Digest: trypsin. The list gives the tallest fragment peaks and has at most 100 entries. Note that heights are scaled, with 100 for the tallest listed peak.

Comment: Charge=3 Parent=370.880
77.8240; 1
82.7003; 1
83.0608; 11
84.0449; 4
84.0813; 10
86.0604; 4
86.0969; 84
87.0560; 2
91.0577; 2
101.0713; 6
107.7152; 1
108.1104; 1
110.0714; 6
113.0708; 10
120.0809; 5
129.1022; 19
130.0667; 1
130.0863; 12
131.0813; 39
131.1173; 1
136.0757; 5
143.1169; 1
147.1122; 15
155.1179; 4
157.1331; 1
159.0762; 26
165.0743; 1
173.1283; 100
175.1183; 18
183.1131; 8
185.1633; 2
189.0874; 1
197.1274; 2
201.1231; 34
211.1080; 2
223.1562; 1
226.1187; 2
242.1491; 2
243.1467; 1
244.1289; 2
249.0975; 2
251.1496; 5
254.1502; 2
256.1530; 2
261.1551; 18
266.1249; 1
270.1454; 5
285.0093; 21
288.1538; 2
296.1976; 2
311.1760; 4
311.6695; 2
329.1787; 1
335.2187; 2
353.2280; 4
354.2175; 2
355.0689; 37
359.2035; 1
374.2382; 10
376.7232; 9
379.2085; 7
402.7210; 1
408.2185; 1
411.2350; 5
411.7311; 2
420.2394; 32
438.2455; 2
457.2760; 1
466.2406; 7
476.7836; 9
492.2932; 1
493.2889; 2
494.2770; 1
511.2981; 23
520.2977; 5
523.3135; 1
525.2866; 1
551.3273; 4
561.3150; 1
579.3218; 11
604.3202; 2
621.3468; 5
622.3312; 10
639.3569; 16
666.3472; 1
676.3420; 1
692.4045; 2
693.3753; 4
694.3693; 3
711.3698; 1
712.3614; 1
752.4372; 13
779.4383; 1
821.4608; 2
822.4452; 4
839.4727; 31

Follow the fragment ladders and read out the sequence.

The precursor sits at m/z 370.880 with charge 3+, so the neutral mass is 1109.618 Da.

y ladder, starting at 19.018 for water plus a proton, read from the C-terminus:
y1 147.1122: +128.0944 = K
y2 261.1551: +114.0429 = N
y3 374.2382: +113.0831 = L/I
y4 511.2981: +137.0599 = H
y5 639.3569: +128.0588 = Q
y6 752.4372: +113.0803 = L/I
y7 839.4727: +87.0355 = S
Interval from the last y ion to the full peptide (MH+): 271.15 = a gap, not read here

Result: [gap 271.15]SLQHLNK, incomplete where a mass is shown. I and L are not distinguished.

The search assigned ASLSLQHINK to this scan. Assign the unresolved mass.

ASL accounts for the 271.15 gap (calc. 271.153).
Whole peptide: calculated 1109.619 Da, measured 1109.618.

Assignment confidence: 99%
Fragment annotation:
- 173.1283: int(SL-CO)
- 86.0969: imm. L/I
- 131.0813: y2^2
- 201.1231: int(SL)
- 420.2394: y7^2
- 839.4727: y7
- 159.0762: b2
- 511.2981: y4
- 129.1022: y1-H2O
- 261.1551: y2
- 639.3569: y5
- 147.1122: y1
- 752.4372: y6
- 130.0863: y1-NH3
- 84.0813: imm. K-NH3
- 622.3312: y5-NH3
- 374.2382: y3
- 476.7836: y8^2
- 376.7232: y6^2
- 183.1131: int(SL-H2O)
- 379.2085: int(LQH)
- 466.2406: int(SLQH)
- 101.0713: imm. Q
- 110.0714: imm. H
- 270.1454: int(SLS-H2O)
- 251.1496: int(HI)
- 520.2977: y9^2
- 411.2350: y7-H2O^2
- 84.0449: imm. Q-NH3
- 822.4452: y7-NH3
- 256.1530: y4^2
- 254.1502: b3-H2O
- 242.1491: int(LQ)
- 311.6695: y5-NH3^2
- 411.7311: y7-NH3^2
- 87.0560: imm. N
- 493.2889: y4-H2O
- 821.4608: y7-H2O
- 244.1289: y2-NH3
- 288.1538: int(SLS)
- 492.2932: int(LQHI)
- 329.1787: int(SLQ)
- 223.1562: int(HI-CO)
- 266.1249: int(QH)
- 243.1467: y2-H2O